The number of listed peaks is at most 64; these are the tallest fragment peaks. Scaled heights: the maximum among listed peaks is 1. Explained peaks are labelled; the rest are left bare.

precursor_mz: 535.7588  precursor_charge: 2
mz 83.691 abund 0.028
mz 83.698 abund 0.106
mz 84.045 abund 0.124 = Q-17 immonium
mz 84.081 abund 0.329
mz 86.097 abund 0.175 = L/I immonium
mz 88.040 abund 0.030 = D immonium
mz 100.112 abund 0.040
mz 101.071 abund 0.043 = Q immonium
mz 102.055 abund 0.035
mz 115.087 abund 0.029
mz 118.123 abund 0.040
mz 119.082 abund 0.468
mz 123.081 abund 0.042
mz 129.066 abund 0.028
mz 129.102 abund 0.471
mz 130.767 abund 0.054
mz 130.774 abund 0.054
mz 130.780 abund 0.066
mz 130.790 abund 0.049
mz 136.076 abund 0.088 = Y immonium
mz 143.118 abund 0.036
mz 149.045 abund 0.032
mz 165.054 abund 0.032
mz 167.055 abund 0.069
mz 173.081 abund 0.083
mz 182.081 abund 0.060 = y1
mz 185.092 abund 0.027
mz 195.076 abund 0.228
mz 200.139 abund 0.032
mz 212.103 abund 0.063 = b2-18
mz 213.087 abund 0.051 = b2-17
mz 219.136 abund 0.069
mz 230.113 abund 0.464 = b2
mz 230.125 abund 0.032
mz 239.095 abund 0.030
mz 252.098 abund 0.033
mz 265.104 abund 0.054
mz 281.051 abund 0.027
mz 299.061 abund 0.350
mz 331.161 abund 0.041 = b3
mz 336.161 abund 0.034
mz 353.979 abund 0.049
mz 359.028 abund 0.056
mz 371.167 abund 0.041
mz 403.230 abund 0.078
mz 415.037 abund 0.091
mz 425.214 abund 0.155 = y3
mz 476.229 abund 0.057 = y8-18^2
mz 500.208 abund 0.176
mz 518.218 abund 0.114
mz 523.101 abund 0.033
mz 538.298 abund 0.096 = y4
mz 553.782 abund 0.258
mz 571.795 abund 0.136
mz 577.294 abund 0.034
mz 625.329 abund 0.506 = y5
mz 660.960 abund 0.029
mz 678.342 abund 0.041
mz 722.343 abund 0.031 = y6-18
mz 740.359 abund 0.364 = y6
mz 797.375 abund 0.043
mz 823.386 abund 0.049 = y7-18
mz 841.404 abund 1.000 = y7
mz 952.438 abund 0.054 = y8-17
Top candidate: TQTDSISRY
How sure: 99%
Molecular formula: C44H71N13O18
Theoretical neutral mass: 1069.5040 Da
Share of listed intensity explained: 45%
From protein: Protein phosphatase 1 regulatory subunit 12A (PPP1R12A, O14974)
Residues: 882-890
Species: Homo sapiens
Measured neutral mass: 1069.503 Da
Residues whose order the peaks leave open: T1-Q2, S7-R8

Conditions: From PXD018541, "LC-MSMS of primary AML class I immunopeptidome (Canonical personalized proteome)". Sample from Homo sapiens. Sample conditions: material: leukemic blasts; clinical group: acute myeloid leukemia; extract: MHC class I peptides. A protease was not used on the sample before the peptides were measured. Measurements were performed with Q Exactive HF as the instrument.